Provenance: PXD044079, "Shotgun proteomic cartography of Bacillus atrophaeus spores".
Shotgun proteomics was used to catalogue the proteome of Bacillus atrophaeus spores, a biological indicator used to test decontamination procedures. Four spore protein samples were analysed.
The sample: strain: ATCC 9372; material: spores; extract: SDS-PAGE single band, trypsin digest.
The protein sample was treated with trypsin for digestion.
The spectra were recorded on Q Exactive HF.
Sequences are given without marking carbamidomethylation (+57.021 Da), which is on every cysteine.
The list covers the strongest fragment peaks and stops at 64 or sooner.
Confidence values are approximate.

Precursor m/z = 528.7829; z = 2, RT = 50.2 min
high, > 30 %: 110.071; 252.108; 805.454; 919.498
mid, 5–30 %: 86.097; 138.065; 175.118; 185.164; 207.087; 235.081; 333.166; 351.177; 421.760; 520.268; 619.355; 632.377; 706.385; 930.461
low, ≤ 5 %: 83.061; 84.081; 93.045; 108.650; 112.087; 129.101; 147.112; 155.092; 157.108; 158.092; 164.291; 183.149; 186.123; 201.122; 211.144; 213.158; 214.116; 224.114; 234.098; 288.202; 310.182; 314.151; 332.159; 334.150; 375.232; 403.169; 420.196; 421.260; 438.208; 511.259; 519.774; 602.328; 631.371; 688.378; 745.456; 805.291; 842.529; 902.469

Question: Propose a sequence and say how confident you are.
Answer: HNVSPFSIR
ID confidence: 0.99
Also possible: none close

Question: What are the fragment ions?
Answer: y_1 +R at 175.118; y_2 +I at 288.202; y_3 +S at 375.232; y_5 +PF at 619.355; y_5^2 at 310.182; y_6 +S at 706.385; y_7 +V at 805.454; y_8 +N at 919.498; b_2 +HN at 252.108; b_3 +V at 351.177; b_4 +S at 438.208; y_1-H2O at 157.108; y_1-NH3 at 158.092; y_5-NH3 at 602.328; y_6-H2O at 688.378; y_8-NH3 at 902.469; b_2-H2O at 234.098; b_2-NH3 at 235.081; b_3-H2O at 333.166; b_3-NH3 at 334.150; b_4-H2O at 420.196; a_2 at 224.114; p-H2O^2 at 519.774; p-NH3^2 at 520.268; int NV-CO at 186.123; int SI at 201.122; int NV at 214.116; int SPF-H2O at 314.151; int SPF at 332.159; imm L/I at 86.097; imm H at 110.071; imm R-NH3 at 112.087

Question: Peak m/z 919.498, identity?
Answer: That's y_8 at m/z 919.498, in other words the last 8 residues (NVSPFSIR), charge 1+.

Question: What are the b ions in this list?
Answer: b2, b3 and b4.